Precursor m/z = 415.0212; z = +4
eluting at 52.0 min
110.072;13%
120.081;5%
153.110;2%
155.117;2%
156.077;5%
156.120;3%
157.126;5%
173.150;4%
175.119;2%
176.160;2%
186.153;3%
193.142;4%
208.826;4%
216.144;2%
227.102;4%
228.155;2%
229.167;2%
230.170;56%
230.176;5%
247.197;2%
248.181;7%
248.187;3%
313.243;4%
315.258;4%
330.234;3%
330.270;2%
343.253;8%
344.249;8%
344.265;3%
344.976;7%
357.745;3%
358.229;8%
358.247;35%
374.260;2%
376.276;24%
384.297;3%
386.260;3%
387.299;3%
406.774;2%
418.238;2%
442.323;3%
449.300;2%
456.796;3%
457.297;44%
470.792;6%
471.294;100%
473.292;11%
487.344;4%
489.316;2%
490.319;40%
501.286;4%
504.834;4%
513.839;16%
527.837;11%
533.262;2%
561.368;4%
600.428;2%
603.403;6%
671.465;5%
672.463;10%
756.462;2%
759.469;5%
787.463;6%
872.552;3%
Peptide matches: {"(tmt)-QK(tmt)PELLNK(tmt)": "very high"}
Modified residues: a TMT 6/10/11-plex tag on the N-terminus, a TMT 6/10/11-plex tag on K2 and a TMT 6/10/11-plex tag on K8 | Calculated mass: 1656.0543 Da | Explained intensity: 54% | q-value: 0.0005 | From protein: FACT complex subunit SPT16 (SUPT16H, Q9Y5B9) | Taxon: Homo sapiens | Measured neutral mass: 1656.056 Da
Fragment annotation:
110.072;13% = none
120.081;5% = none
153.110;2% = none
155.117;2% = none
156.077;5% = none
156.120;3% = none
157.126;5% = none
173.150;4% = none
175.119;2% = none
176.160;2% = none
186.153;3% = none
193.142;4% = none
208.826;4% = none
216.144;2% = none
227.102;4% = internal PE
228.155;2% = none
229.167;2% = none
230.170;56% = intact tag
230.176;5% = none
247.197;2% = none
248.181;7% = none
248.187;3% = none
313.243;4% = none
315.258;4% = none
330.234;3% = a1
330.270;2% = none
343.253;8% = none
344.249;8% = none
344.265;3% = none
344.976;7% = none
357.745;3% = none
358.229;8% = b1
358.247;35% = b2^2
374.260;2% = none
376.276;24% = y1
384.297;3% = none
386.260;3% = none
387.299;3% = none
406.774;2% = b3^2
418.238;2% = none
442.323;3% = none
449.300;2% = none
456.796;3% = none
457.297;44% = none
470.792;6% = none
471.294;100% = b4^2
473.292;11% = y2-NH3
487.344;4% = none
489.316;2% = none
490.319;40% = y2
501.286;4% = none
504.834;4% = none
513.839;16% = none
527.837;11% = b5^2
533.262;2% = none
561.368;4% = none
600.428;2% = none
603.403;6% = y3
671.465;5% = none
672.463;10% = none
756.462;2% = none
759.469;5% = none
787.463;6% = none
872.552;3% = none

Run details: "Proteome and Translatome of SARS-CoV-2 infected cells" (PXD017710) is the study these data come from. Sample species: Homo sapiens. Sample details: run type: fraction series; material: cells; fraction: 6. For digestion, trypsin was used. The measurements used Q Exactive HF as the mass spectrometer and HCD for fragmentation.